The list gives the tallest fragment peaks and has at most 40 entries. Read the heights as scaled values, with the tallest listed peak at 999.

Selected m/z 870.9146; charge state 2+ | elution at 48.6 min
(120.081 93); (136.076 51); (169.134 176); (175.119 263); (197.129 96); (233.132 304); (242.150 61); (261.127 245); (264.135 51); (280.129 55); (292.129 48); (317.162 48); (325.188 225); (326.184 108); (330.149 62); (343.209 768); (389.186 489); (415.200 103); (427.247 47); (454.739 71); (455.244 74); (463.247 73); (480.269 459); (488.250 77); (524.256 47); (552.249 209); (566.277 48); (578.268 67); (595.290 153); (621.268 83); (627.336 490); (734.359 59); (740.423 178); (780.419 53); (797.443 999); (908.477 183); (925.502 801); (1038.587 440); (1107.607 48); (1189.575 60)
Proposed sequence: M[Oxidation]LQYC[Trioxidation]LQGLFHPAR
Probability correct: 0.90
Runners-up: none in contention
Mods: oxidation on M1 and trioxidation on C5; Chemical formula: C76H117N21O22S2; Precursor mass error: +1.3 ppm; Matched intensity: 89%; Backbone bonds with an ion: 11 of 13; From protein: Splicing factor 3B subunit 1 (SF3B1, O75533); Residues the ladder does not order: M1-L2, P12-A13
Fragment annotation:
- imm(F), 120.081
- imm(Y), 136.076
- y1, 175.119
- b2-CH4SO, 197.129
- a2, 233.132
- internal LQ, 242.150
- b2, 261.127
- internal QY-CO, 264.135
- internal QY, 292.129
- b3-CH4SO, 325.188
- y3-NH3, 326.184
- y3, 343.209
- b3, 389.186
- y8-NH3²⁺, 454.739
- internal GLFH, 455.244
- y4, 480.269
- b4-CH4SO, 488.250
- a4, 524.256
- b4, 552.249
- y10²⁺, 595.290
- y5, 627.336
- y6, 740.423
- y7-NH3, 780.419
- y7, 797.443
- y8-NH3, 908.477
- y8, 925.502
- y9, 1038.587
- y10, 1189.575

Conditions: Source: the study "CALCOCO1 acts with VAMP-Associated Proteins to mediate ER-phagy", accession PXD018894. Species of origin: Homo sapiens. Sample details: strain: Flp-In T-REx HEK293; material: cell lysate; genotype: stable expression of EGFP-CALCOCO1; treatment: bait: EGFP-CALCOCO1; extract: GFP immunoprecipitate. The sample was digested using trypsin. Recorded with HCD fragmentation (instrument: Q Exactive).